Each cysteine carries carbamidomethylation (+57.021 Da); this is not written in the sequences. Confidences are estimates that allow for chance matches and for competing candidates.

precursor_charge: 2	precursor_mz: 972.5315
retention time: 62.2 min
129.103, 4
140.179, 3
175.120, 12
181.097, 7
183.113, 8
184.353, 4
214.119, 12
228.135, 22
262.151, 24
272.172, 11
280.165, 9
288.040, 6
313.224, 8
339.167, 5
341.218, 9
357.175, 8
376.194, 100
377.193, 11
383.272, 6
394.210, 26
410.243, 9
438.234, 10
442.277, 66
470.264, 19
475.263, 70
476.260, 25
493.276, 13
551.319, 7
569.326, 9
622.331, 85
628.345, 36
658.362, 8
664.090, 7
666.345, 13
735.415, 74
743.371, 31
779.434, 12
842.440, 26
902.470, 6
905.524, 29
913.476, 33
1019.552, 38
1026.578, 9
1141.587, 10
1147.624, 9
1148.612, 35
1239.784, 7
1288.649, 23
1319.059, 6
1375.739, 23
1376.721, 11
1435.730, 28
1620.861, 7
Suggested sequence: GGLLEVNLQ(+0.98)NGILFVNSR, likely, 70%; alternatively GGLLEVN(+0.98)LQNGILFVNSR, unlikely, 20%; alternatively GGLLEVNLQN(+0.98)GILFVNSR, unlikely, 5%
These differ only in where the modification sits.
Species: Homo sapiens
Peak annotations (best match):
ion	m/z
y1	175.120
y2	262.151
y3	376.194
y4	475.263
y5	622.331
y6	735.415
y8	905.524
y9	1019.552
y10	1148.612
y12	1375.739
b3	228.135
b4	341.218
b5	470.264
b6	569.326
b6-H2O	551.319
b7-NH3	666.345
b8-NH3	779.434
a4	313.224
int VN	214.119
int NLQ(+0.98)	357.175

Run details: The sample was obtained from Homo sapiens. The enzyme used for digestion was trypsin. The data were collected using HCD fragmentation.